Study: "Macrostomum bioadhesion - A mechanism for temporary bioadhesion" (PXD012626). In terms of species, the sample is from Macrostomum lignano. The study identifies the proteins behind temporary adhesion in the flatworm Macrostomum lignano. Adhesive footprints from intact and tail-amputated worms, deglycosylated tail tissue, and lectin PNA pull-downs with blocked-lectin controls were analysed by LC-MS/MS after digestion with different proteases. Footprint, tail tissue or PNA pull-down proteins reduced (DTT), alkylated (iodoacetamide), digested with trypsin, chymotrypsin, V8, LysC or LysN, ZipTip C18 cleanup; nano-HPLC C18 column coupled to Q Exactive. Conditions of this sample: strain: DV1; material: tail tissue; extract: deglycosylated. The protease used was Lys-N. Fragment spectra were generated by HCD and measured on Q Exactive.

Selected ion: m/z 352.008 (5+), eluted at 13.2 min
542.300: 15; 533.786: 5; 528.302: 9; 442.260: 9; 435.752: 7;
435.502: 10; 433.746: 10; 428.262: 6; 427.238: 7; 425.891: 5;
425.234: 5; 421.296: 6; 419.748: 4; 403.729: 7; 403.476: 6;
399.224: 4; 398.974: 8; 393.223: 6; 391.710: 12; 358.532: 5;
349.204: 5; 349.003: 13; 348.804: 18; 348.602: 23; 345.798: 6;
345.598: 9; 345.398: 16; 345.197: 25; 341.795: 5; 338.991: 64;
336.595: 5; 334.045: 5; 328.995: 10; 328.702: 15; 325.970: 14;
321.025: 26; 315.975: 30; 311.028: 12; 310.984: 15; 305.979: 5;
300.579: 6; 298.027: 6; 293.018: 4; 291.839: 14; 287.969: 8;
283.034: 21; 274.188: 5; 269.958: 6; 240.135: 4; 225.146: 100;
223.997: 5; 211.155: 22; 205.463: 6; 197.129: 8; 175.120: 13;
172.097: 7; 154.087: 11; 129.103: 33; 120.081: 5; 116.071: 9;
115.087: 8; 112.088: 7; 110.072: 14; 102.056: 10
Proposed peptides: {"KERRLAEAESRRVR": "probable"}
Modifications: none
Theoretical neutral mass: 1754.9976 Da
Share of listed intensity explained: 36%
Cleavages seen: 6 of 13
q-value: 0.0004
Neutral mass: 1755.004 Da
Order not fixed by the main ion series: K1-E2, R3-L5, A6-E7, A8-E9, S10-R12
Ions assigned:
542.300: 15 (b9^2); 533.786: 5 (b9-NH3^2); 528.302: 9 (none); 442.260: 9 (b7^2); 435.752: 7 (none);
435.502: 10 (none); 433.746: 10 (b7-NH3^2); 428.262: 6 (none); 427.238: 7 (none); 425.891: 5 (none);
425.234: 5 (none); 421.296: 6 (none); 419.748: 4 (none); 403.729: 7 (none); 403.476: 6 (none);
399.224: 4 (none); 398.974: 8 (none); 393.223: 6 (y6-NH3^2); 391.710: 12 (none); 358.532: 5 (y9^3);
349.204: 5 (prec-NH3^5 M+3); 349.003: 13 (prec-NH3^5 M+2); 348.804: 18 (prec-NH3^5 M+1); 348.602: 23 (prec-NH3^5); 345.798: 6 (none);
345.598: 9 (none); 345.398: 16 (none); 345.197: 25 (none); 341.795: 5 (none); 338.991: 64 (none);
336.595: 5 (none); 334.045: 5 (none); 328.995: 10 (none); 328.702: 15 (y5-NH3^2); 325.970: 14 (none);
321.025: 26 (none); 315.975: 30 (none); 311.028: 12 (none); 310.984: 15 (none); 305.979: 5 (none);
300.579: 6 (y12^5); 298.027: 6 (none); 293.018: 4 (none); 291.839: 14 (y7^3); 287.969: 8 (none);
283.034: 21 (none); 274.188: 5 (y2); 269.958: 6 (none); 240.135: 4 (b2-H2O); 225.146: 100 (y5^3);
223.997: 5 (none); 211.155: 22 (none); 205.463: 6 (none); 197.129: 8 (none); 175.120: 13 (y1);
172.097: 7 (none); 154.087: 11 (none); 129.103: 33 (none); 120.081: 5 (none); 116.071: 9 (none);
115.087: 8 (none); 112.088: 7 (imm R-NH3); 110.072: 14 (none); 102.056: 10 (imm E)